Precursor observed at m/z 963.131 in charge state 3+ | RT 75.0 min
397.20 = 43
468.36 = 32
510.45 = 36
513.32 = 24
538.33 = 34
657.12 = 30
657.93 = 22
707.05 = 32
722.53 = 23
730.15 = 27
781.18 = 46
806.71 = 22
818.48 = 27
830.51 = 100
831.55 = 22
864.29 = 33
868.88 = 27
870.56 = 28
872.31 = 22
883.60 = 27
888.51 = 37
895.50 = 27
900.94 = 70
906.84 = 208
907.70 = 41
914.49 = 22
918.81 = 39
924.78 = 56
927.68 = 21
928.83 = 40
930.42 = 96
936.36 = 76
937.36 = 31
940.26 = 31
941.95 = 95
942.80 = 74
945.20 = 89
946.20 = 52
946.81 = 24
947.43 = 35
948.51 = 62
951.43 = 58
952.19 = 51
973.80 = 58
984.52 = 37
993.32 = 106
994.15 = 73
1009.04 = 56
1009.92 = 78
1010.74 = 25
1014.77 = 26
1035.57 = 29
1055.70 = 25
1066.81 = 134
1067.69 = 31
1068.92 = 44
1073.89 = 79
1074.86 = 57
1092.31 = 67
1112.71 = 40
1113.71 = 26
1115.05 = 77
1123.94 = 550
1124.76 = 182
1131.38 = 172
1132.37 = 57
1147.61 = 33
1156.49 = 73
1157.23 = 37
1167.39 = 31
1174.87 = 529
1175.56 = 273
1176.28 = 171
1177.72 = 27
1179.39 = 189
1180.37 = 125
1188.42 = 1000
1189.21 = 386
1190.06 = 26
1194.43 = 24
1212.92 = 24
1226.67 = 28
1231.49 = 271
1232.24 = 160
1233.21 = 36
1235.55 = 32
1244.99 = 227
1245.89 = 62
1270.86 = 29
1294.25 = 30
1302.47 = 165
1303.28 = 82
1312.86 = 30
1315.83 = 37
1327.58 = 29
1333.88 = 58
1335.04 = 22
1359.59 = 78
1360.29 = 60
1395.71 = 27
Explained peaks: 1055.70 y8 | 1312.86 y11 | 993.32 y17^2 | 1066.81 y18^2 | 1123.94 y19^2 | 1188.42 y20^2 | 1244.99 y21^2 | 830.51 y21^3 | 1302.47 y22^2 | 906.84 y23^3 | 930.42 y24^3 | 513.32 b5 | 1176.28 b21^2 | 1179.39 y20-18^2 or y20-17^2
Assignment: VANDIENM[Oxidation]EEDTVVSLGFDKELLYK (99%)
Modified residues: oxidation on M8
Elemental formula: C126H199N29O46S
Calculated monoisotopic mass: 2886.3845 Da
Explained intensity: 36%
Bonds covered: 11 of 24
From protein: SEC-C motif-containing protein (SAMN02745229_03039, A0A1M6AUJ1)
Species: Butyrivibrio fibrisolvens
Measured neutral mass: 2886.371 Da
Order not fixed by the main ion series: E9-V14, S15-G17, F18-E21, L22-K25

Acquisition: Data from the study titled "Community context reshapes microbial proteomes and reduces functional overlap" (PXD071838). Protein cleavage by trypsin. Fragmentation technique: CID. Expect fragment mass errors of up to 0.5 m/z.